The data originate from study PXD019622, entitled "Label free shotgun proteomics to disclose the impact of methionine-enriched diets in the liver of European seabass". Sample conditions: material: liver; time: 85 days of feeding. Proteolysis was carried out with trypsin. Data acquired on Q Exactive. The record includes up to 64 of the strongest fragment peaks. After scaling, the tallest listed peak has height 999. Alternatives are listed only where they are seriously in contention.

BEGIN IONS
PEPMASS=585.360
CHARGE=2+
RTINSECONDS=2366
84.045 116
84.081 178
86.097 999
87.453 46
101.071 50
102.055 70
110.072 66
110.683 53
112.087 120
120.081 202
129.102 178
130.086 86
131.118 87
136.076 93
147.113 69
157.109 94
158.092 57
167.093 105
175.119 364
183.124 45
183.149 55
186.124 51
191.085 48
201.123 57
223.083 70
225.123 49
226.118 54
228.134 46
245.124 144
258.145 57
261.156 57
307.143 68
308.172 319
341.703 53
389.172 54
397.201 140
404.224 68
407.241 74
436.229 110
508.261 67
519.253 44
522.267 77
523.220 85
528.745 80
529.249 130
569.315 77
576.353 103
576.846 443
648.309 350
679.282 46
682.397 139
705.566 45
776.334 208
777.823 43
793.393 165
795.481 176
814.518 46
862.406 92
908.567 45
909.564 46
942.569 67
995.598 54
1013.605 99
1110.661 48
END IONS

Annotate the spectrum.
y1 at 175.119, y7 at 814.518, y8 at 942.569, y9 at 1013.605, b5 at 569.315, b6 at 682.397, b6++ at 341.703, b7 at 795.481, b8 at 908.567, b9 at 995.598, y1-H2O at 157.109, y1-NH3 at 158.092, y2-NH3 at 245.124, prec-H2O++ at 576.353, prec-NH3++ at 576.846, Imm-Q-NH3 at 84.045, Imm-L/I at 86.097, Imm-Q at 101.071, Imm-R-NH3 at 112.087, b8 iso1 at 909.564

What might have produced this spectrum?
1) RAQVNILISR, secure

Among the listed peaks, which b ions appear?
b5, b6, b7, b8 and b9.

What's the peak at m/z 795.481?
The peak at m/z 795.481 is assigned to b7, which represents the first 7 residues (RAQVNIL), charge 1+.